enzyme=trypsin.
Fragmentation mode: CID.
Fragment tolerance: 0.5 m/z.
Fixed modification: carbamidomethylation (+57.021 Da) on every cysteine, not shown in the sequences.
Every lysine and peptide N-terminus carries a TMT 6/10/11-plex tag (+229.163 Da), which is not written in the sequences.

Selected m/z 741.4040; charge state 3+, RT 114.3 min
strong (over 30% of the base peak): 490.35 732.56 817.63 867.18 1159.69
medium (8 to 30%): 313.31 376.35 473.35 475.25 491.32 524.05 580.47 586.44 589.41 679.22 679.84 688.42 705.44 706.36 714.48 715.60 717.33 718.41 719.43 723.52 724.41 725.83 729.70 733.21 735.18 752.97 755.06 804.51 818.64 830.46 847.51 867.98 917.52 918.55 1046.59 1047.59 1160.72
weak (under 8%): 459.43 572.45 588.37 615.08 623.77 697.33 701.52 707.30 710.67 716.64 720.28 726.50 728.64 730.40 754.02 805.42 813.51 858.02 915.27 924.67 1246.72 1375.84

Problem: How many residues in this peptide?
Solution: It contains 16 residues.

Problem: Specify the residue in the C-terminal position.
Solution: Lysine (K)

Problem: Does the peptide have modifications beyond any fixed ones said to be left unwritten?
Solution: No, none.

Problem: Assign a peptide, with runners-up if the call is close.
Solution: MGSSLVIEISEEEVNK
P(correct): 0.99

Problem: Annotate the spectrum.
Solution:
mz,ion
867.18,b14(2+)
490.35,y2
817.63,b13(2+)
1159.69,b9
1046.59,b8
589.41,y3
917.52,b7
376.35,y1
1160.72,b9 isotope
752.97,b12(2+)
718.41,y4
705.44,b5
804.51,b6
524.05,b8(2+)
847.51,y5
491.32,y2 isotope
918.55,b7 isotope
688.42,b11(2+)
719.43,y4 isotope
473.35,y2-17
830.46,y5-17
1047.59,b8 isotope
706.36,b5 isotope
615.08,b10-18(2+)
623.77,b10(2+)
1375.84,b11
1246.72,b10
805.42,b6 isotope
858.02,b14-18(2+)
572.45,y3-17

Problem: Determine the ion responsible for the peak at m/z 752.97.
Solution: That's b12(2+) at m/z 752.97, in other words the first 12 residues (MGSSLVIEISEE), charge 2+.

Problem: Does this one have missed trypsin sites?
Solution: Missed cleavages: none.